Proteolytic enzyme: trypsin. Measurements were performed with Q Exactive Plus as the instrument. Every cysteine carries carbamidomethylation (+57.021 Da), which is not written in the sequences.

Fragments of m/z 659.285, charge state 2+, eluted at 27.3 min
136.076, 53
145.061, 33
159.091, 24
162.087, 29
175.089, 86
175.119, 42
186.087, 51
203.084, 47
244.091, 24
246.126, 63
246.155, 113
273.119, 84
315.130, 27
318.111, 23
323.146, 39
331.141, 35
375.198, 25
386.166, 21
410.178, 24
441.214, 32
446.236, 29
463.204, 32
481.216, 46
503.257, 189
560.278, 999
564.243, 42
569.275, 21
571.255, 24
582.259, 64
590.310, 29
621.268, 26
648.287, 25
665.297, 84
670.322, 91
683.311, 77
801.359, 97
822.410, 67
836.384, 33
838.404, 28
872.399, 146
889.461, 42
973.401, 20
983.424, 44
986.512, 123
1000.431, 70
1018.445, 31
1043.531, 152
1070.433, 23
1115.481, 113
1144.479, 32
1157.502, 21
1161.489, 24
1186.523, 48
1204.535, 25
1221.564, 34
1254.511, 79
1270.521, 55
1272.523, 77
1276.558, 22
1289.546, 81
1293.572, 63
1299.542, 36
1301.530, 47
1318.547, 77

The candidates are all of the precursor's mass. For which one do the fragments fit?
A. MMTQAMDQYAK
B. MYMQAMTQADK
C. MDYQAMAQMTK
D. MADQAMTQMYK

Candidate D: MADQAMTQMYK. The b and y ions that match come to 1 for A, 1 for B, 1 for C and 9 for D.

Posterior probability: 99%
Fragment annotation: 441.214: y3, 569.275: y4, 670.322: y5, 801.359: y6, 872.399: y7, 1115.481: y9, 1186.523: y10, 203.084: b2, 318.111: b3, 983.424: y8-NH3, 175.089: a2, 136.076: immonium Y